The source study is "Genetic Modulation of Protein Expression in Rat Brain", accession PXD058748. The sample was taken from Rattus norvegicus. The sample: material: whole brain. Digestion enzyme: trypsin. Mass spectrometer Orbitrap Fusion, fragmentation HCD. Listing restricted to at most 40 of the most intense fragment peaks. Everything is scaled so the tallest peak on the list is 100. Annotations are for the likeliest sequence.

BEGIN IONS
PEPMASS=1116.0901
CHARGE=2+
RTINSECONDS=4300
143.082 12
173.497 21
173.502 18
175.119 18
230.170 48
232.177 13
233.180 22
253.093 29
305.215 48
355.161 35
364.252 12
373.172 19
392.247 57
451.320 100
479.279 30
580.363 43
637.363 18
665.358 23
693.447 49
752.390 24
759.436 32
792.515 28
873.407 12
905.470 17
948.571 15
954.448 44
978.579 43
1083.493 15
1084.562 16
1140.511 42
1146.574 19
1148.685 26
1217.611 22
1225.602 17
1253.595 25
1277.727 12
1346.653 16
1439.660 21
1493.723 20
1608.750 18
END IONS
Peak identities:
y1 +K[TMTpro] 451.32
y2 +E 580.36
y3 +L 693.45
y4 +V 792.52
y6 +GE 978.58
y8 +GI 1148.69
y9 +E 1277.73
b1 +[TMTpro]-S 392.25
b2 +S 479.28
b3 +W 665.36
b4 +S 752.39
b6 +SD 954.45
b7 +E 1083.49
b8 +G 1140.51
b9 +I 1253.60
b11 +GE 1439.66
a1 364.25
a3 637.36
a9 1225.60
intact tag 305.22
Suggested sequence: [TMTpro]-SSWSSDEGIGEVLEK[TMTpro] 99%
Modified residues: a TMTpro tag on the N-terminus and a TMTpro tag on K15; Molecular formula: C85[13C]14H157N19[15N]4O34; Monoisotopic mass: 2230.1614 Da; Precursor error: +1.9 ppm; Share of listed intensity explained: 61%; Bond coverage: 12 of 14; Observed mass: 2230.166 Da; Order not fixed by the main ion series: S5-D6, G10-E11